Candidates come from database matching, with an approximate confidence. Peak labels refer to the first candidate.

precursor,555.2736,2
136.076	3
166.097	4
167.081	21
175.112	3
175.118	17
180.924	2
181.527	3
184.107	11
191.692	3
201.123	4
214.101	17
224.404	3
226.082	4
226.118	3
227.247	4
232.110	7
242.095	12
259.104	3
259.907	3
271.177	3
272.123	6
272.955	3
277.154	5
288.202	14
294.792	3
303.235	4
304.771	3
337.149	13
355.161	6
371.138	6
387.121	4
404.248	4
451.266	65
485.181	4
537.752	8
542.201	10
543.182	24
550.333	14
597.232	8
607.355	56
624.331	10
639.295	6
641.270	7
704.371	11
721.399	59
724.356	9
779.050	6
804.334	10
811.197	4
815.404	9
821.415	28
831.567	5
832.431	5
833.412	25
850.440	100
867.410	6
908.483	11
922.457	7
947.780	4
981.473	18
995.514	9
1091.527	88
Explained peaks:
- y1 +R, 175.118
- y2 +L, 288.202
- y3 +Y, 451.266
- y4 +V, 550.333
- y5 +G, 607.355
- y6 +N, 721.399
- y7 +E, 850.440
- y8 +M, 981.473
- y2-NH3, 271.177
- y6-NH3, 704.371
- y7-H2O, 832.431
- y7-NH3, 833.412
- b2-H2O, 242.095
- b3-H2O, 371.138
- b4-H2O, 485.181
- b5-H2O, 542.201
- b5-NH3, 543.182
- b6-H2O, 641.270
- b7-H2O, 804.334
- a2, 232.110
- internal YL, 277.154
- imm(Y), 136.076
Leading candidate: QMENGVYLR
Certainty: secure
Competing matches: n/a
PTMs: none | Elemental formula: C47H76N14O15S | Theoretical neutral mass: 1108.5335 Da | Precursor mass error: -0.8 ppm | Protein's organism: Staphylococcus aureus | Precursor neutral mass: 1108.533 Da | Residues whose order the peaks leave open: none
Likely co-fragmented peptide: LSGNIGYVASK [z=2] - b2 201.123, y4 404.248, y6 624.331, y9 908.483, y10 995.514

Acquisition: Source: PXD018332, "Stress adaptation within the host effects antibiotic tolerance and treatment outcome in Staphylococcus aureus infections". In terms of species, the sample is from Staphylococcus aureus. The study asks how host-mediated stress (acidic pH, neutrophils, murine abscesses) and antibiotic treatment promote antibiotic-tolerant persisters in Staphylococcus aureus. Proteomics of insoluble protein fractions was used to link protein aggregation with dormancy and regrowth. Sample conditions: extract: insoluble protein fraction, trypsin digest. The sample was digested using trypsin. Measurements were performed with Q Exactive as the instrument.